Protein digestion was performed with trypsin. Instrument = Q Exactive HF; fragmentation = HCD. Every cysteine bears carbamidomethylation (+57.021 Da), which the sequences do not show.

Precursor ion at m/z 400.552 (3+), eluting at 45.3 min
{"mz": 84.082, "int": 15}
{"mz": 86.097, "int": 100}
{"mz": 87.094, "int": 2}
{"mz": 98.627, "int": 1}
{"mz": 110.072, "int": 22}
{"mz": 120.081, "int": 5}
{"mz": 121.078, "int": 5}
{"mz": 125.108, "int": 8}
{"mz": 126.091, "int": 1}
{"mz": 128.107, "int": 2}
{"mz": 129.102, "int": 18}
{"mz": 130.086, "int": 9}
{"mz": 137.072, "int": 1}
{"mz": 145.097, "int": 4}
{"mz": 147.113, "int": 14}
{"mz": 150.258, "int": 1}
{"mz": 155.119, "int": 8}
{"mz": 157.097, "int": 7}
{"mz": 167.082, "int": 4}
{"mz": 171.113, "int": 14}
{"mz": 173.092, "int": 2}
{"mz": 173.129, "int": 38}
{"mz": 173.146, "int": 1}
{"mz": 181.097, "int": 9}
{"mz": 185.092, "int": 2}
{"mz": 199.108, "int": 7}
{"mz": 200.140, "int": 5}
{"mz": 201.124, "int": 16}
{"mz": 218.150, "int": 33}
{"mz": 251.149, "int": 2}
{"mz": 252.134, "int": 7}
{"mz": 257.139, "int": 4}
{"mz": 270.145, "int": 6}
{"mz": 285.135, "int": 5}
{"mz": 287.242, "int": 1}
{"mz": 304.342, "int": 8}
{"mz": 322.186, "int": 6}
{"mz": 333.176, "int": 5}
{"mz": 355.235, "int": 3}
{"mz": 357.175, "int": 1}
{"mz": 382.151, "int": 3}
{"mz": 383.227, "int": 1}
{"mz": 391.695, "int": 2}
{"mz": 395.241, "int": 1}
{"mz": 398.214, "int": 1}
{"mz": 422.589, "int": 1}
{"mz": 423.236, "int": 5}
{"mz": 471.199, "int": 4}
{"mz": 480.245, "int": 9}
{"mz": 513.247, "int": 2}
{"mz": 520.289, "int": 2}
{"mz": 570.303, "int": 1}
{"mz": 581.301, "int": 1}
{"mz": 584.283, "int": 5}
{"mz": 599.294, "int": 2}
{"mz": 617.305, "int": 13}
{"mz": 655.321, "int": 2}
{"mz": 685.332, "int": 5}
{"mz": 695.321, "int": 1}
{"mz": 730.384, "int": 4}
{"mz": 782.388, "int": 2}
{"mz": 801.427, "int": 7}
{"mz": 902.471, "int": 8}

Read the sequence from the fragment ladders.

The precursor is at m/z 400.552, its charge is 3+, and its neutral mass is 1198.634 Da.

Starting from water plus a proton (19.018), the y series reads from the C-terminus:
y1 147.113: +128.095 = K
y2 218.150: +71.037 = A
y3 333.176: +115.026 = D
y4 480.245: +147.069 = F
y5 617.305: +137.060 = H
y6 730.384: +113.079 = L/I
y7 801.427: +71.043 = A
y8 902.471: +101.044 = T
Final y -> MH+: 297.17 = residues not identified by this step

What the steps support is (297.17 Da)TALHFDAK; they leave the rest open. Leu and Ile weigh the same, so both are written L.

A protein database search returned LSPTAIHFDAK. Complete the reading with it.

297.17 Da is LSP, whose residues add up to 297.169.
Calculated mass 1198.635 Da; observed 1198.634 Da.

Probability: 99%
Marked peaks:
84.082,immonium K-17
86.097,immonium L/I
110.072,immonium H
120.081,immonium F
129.102,y1-18
130.086,y1-17
145.097,internal TA-28
147.113,y1
157.097,internal SP-28
167.082,internal SP-18
171.113,internal PT-28
173.092,internal TA
173.129,a2
181.097,internal PT-18
185.092,internal SP
199.108,internal PT
200.140,y2-18
201.124,b2
218.150,y2
251.149,internal IH
252.134,internal PTA-18
257.139,internal HF-28
270.145,internal PTA
285.135,internal HF
322.186,internal AIH
333.176,y3
357.175,internal SPTA
383.227,internal PTAI
423.236,internal TAIH
471.199,internal HFDA
480.245,y4
513.247,internal IHFD
520.289,internal PTAIH
599.294,y5-18
617.305,y5
730.384,y6
801.427,y7
902.471,y8